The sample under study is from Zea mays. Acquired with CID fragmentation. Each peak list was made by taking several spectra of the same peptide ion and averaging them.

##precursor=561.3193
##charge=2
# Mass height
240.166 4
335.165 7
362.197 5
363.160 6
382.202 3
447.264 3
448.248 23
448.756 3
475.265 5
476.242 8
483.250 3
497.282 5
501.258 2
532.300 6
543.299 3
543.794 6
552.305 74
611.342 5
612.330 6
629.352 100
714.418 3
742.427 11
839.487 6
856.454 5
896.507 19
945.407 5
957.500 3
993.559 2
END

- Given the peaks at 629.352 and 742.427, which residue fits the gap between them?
  A gap of 113.075 fits leucine or isoleucine (L/I), residue mass 113.084.

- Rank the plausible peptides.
  QPGPLPGINTK (0.99)

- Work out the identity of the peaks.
  362.197 (y3), 532.300 (y5), 629.352 (y6), 742.427 (y7), 839.487 (y8), 896.507 (y9), 448.756 (y9(2+)), 993.559 (y10), 497.282 (y10(2+)), 611.342 (y6-H2O), 612.330 (y6-NH3), 363.160 (b4-NH3), 475.265 (b5-H2O), 476.242 (b5-NH3), 856.454 (b9-H2O), 957.500 (b10-H2O), 552.305 (precursor-H2O(2+)), 382.202 (internal PGIN), 483.250 (internal PGINT)

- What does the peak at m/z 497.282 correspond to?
  What appears at m/z 497.282 is y10(2+), namely the last 10 residues (PGPLPGINTK), charge 2+.

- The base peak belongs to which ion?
  At m/z 629.352: y6, corresponding to the last 6 residues (PGINTK), charge 1+.